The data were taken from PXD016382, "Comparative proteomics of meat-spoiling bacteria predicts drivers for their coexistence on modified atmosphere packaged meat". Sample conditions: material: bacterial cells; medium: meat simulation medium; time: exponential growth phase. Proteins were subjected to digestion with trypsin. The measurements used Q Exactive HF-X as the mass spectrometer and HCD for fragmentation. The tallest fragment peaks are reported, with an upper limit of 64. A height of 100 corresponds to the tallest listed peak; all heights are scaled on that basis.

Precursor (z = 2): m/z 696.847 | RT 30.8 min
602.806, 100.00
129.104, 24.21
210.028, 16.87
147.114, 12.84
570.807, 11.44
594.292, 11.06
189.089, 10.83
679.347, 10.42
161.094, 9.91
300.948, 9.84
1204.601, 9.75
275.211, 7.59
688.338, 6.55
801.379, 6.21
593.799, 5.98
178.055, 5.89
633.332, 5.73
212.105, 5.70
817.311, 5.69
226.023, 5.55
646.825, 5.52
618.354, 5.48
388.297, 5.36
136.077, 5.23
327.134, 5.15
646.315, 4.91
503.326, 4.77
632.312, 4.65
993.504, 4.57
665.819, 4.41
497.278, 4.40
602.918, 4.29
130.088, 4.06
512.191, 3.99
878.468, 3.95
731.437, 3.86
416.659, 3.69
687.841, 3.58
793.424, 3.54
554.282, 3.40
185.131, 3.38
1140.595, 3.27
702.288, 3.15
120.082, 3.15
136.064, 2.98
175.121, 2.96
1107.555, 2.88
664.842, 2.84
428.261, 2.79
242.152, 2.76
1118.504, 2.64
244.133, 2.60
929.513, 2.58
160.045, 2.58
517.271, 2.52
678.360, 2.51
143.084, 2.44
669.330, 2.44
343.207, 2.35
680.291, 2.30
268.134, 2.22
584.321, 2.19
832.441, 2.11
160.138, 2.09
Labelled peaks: 129.10 = y1-H2O; 130.09 = y1-NH3; 147.11 = y1; 161.09 = a2; 189.09 = b2; 212.11 = int PN; 268.13 = b3-H2O; 275.21 = y2; 327.13 = int PND; 388.30 = y3; 503.33 = y4; 554.28 = y9++; 570.81 = y10-CH4SO++; 593.80 = y10-H2O++; 594.29 = y10-NH3++; 602.81 = y10++; 618.35 = y5; 646.32 = y11++; 664.84 = precursor-CH4SO++; 687.84 = precursor-H2O++; 688.34 = precursor-NH3++; 702.29 = int PNDM[Oxidation]ID; 731.44 = y6; 878.47 = y7; 993.50 = y8; 1107.56 = y9; 1204.60 = y10
Sequence: TSPNDM[Oxidation]IDDIKK
Assignment confidence: 99%
Elemental formula: C57H97N15O23S
Calculated monoisotopic mass: 1391.6602 Da
Intensity explained: 64%
Backbone bonds with an ion: 11 of 11
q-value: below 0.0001
Protein: Glutathione peroxidase (KII88_05915, A0AB35FZM7)
Observed mass: 1391.679 Da
Residues the ladder does not order: none